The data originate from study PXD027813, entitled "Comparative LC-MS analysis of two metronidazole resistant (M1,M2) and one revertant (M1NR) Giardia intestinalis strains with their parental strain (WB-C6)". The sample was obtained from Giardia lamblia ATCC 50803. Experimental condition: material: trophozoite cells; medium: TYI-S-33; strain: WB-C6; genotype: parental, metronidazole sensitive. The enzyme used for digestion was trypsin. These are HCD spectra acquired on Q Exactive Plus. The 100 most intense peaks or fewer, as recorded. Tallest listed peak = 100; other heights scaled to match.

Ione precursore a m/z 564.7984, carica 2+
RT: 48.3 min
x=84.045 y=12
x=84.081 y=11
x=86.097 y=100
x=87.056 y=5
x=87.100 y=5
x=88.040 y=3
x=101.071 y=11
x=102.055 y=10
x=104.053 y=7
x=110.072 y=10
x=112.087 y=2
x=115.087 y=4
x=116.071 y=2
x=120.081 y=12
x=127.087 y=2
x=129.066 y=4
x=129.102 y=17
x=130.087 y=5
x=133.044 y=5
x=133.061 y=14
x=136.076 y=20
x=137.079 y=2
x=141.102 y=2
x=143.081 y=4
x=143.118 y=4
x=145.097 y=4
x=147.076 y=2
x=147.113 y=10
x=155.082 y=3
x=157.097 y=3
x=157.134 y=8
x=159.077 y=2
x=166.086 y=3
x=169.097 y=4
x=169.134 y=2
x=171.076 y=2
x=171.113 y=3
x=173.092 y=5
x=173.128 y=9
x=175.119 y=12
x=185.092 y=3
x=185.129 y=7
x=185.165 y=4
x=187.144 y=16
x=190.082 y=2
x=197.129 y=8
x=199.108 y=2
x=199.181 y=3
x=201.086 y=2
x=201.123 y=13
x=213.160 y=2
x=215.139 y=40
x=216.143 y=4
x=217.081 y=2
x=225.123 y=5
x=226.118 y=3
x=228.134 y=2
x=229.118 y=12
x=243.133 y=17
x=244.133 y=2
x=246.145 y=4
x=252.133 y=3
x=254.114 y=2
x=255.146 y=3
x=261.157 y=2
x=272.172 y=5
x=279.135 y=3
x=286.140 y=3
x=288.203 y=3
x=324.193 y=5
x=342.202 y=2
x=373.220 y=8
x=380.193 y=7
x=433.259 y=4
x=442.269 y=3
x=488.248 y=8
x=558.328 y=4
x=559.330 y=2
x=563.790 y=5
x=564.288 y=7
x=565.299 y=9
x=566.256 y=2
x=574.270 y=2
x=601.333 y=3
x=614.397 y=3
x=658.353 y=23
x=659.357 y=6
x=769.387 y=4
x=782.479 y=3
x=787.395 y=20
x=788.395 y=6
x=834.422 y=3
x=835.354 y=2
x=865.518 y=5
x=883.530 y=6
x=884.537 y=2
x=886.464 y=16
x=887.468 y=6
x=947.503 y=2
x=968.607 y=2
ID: EIVEGIDTPR - 0.99
Modifications: none
Monoisotopic mass: 1127.5823 Da
Mass error: -0.0 ppm
Explained intensity: 53%
Bonds covered: 8 of 9
Protein: Dynein-like protein (GL50803_0015460, A8BXI4)
Location: 92-101
Taxon: Giardia intestinalis
Stretches of unproven order: E1-I2
Marked peaks: imm(E-H2O) 84.045, imm(L/I) 86.097, imm(L/I) iso1 87.100, imm(D) 88.040, a1 102.055, imm(R-NH3) 112.087, int. GI-CO 143.118, int. GI 171.113, y1 175.119, int. IV-CO 185.165, int. TP 199.108, int. VE-CO 201.123, int. IV 213.160, a2 215.139, a2 iso1 216.143, int. DT 217.081, b2-H2O 225.123, int. VE 229.118, b2 243.133, y2-NH3 255.146, y2 272.172, int. VEG 286.140, b3-H2O 324.193, b3 342.202, y3 373.220, y4 488.248, y5 601.333, y6 658.353, y6 iso1 659.357, y7-H2O 769.387, y7 787.395, y7 iso1 788.395, y8 886.464, y8 iso1 887.468